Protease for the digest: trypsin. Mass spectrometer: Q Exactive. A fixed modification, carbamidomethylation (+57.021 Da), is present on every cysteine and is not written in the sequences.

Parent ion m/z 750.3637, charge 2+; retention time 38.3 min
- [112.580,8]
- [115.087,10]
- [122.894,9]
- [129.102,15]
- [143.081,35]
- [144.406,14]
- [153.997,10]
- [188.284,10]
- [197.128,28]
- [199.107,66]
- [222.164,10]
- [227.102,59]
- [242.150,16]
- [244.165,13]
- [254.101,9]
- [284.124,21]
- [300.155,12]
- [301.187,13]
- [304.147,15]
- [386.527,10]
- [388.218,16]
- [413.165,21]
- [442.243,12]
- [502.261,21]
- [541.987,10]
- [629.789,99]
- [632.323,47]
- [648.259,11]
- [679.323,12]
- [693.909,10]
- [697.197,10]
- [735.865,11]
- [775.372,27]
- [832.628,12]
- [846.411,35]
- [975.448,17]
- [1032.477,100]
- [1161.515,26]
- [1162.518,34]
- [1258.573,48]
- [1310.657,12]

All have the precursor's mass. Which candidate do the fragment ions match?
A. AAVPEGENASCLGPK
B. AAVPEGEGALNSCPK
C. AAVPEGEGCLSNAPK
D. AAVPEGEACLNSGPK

Option D, AAVPEGEACLNSGPK.

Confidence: high, 99%
Peak labels:
| m/z | ion |
|---|---|
| 115.09 | a2 |
| 129.10 | y1-H2O |
| 143.08 | b2 |
| 197.13 | int. VP |
| 199.11 | int. PE-CO |
| 227.10 | int. PE |
| 242.15 | b3 |
| 244.17 | y2 |
| 284.12 | int. PEG |
| 301.19 | y3 |
| 388.22 | y4 |
| 413.17 | int. PEGE |
| 502.26 | y5 |
| 629.79 | y12++ |
| 679.32 | y13++ |
| 775.37 | y7 |
| 846.41 | y8 |
| 975.45 | y9 |
| 1032.48 | y10 |
| 1161.52 | y11 |
| 1162.52 | y11 isotope |
| 1258.57 | y12 |